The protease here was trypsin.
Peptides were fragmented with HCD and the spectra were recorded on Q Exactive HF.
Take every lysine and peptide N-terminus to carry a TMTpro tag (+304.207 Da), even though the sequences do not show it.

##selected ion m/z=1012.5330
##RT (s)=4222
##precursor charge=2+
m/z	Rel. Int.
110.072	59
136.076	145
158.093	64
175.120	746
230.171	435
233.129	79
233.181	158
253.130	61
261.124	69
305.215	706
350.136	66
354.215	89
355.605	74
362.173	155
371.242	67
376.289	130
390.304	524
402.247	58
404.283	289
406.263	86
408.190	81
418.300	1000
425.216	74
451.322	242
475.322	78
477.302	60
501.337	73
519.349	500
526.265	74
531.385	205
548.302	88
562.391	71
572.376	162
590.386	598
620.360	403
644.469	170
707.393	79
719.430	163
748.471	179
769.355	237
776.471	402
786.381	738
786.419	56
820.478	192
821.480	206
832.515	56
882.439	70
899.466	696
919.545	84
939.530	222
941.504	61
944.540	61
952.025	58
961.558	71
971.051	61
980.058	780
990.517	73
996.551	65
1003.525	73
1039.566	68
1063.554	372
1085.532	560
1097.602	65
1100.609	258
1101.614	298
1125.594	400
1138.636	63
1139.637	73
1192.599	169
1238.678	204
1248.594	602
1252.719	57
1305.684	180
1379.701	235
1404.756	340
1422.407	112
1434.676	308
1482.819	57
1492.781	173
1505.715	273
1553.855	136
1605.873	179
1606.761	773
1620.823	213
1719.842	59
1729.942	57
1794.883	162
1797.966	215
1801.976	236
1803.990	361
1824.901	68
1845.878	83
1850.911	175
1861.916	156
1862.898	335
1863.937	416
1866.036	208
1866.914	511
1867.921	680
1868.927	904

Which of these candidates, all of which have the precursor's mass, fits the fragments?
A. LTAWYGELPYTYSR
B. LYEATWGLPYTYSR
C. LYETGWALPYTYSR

The answer is LTAWYGELPYTYSR, option A. b and y ions matched in the spectrum: 18 for A, 9 for B and 9 for C.

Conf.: 99%
Peak annotations: y1 at 175.120; y3 at 425.216; y4 at 526.265; y6 at 786.381; y7 at 899.466; y9 at 1085.532; y10 at 1248.594; y11 at 1434.676; y12 at 1505.715; y13 at 1606.761; b1 at 418.300; b2 at 519.349; b3 at 590.386; b4 at 776.471; b5 at 939.530; b6 at 996.551; b7 at 1125.594; b8 at 1238.678; y1-NH3 at 158.093; y3-NH3 at 408.190; y6-NH3 at 769.355; y7-NH3 at 882.439; b2-H2O at 501.337; b3-H2O at 572.376; a1 at 390.304; a3 at 562.391; a4 at 748.471; a7 at 1097.602; precursor-H2O++ at 1003.525; int(PY-CO) at 233.129; int(PY) at 261.124; int(YGE) at 350.136; int(PYT) at 362.173; Imm-Y at 136.076; cleaved tag at 305.215